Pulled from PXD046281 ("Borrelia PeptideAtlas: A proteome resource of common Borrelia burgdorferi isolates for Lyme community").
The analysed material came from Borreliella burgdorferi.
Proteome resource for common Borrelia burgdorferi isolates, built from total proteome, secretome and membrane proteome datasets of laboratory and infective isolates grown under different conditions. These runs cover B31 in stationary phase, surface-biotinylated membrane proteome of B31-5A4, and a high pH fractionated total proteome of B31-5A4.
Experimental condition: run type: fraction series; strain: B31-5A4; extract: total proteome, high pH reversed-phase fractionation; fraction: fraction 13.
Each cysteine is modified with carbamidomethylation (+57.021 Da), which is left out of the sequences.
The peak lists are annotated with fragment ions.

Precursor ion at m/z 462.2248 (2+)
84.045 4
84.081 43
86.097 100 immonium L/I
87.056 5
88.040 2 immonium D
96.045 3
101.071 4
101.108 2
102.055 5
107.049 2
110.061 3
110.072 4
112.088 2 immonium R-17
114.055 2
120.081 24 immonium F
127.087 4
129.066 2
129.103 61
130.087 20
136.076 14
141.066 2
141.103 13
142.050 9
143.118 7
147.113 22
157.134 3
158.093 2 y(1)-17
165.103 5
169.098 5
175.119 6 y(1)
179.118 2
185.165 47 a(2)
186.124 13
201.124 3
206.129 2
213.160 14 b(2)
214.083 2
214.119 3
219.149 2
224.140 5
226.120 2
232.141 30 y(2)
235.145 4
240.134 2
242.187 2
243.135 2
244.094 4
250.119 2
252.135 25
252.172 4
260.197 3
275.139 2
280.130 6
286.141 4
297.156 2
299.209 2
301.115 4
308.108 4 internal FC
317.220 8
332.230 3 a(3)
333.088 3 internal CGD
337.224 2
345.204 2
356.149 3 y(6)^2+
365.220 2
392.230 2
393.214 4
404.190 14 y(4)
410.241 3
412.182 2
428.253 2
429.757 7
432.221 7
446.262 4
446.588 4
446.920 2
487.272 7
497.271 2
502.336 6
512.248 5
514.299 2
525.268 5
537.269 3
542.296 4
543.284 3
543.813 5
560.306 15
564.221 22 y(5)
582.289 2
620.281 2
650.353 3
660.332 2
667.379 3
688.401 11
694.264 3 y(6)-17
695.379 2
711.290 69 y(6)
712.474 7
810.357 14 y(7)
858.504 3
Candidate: IVFCGDGR
Probability: 99%
Alternative assignments: nothing close
Modifications: only the fixed ones | Molecular formula: C39H62N12O12S | Monoisotopic mass: 922.4331 Da | Bonds covered: 6 of 7 | Neutral mass: 922.435 Da | Stretches of unproven order: G5-D6